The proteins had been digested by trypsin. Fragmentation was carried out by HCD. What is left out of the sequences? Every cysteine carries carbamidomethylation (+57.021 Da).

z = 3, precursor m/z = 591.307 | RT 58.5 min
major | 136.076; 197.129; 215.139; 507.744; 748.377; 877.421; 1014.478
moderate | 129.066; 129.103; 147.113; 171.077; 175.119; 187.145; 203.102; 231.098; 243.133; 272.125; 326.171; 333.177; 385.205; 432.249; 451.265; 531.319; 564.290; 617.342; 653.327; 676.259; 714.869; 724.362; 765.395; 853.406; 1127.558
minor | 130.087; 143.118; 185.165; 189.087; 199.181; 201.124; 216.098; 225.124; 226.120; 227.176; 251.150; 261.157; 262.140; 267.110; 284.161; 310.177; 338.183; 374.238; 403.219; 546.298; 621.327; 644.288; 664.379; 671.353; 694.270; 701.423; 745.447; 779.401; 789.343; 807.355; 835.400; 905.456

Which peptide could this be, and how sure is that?
* EITSTIIHEMANSGLR: 99%

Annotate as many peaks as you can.
internal TS-H2O (171.08); y1 (175.12); internal TS (189.09); internal II-CO (199.18); a2 (215.14); b2-H2O (225.12); internal II (227.18); b2 (243.13); internal IH (251.15); internal HE (267.11); b3-H2O (326.17); internal ITST (403.22); y4 (432.25); y9²⁺ (507.74); y5 (546.30); y10²⁺ (564.29); y6 (617.34); y12²⁺ (671.35); y13²⁺ (714.87); y7 (748.38); y14²⁺ (765.40); y8 (877.42); y9 (1014.48); y10 (1127.56)
Likely also present: QSAYEDLIEASQQYK, charge 3, m/z 591.62; its peaks: y1 (147.11); b2 (216.10); y2 (310.18); y5 (653.33); b6 (694.27); y6 (724.36); b7 (807.36); y7 (853.41)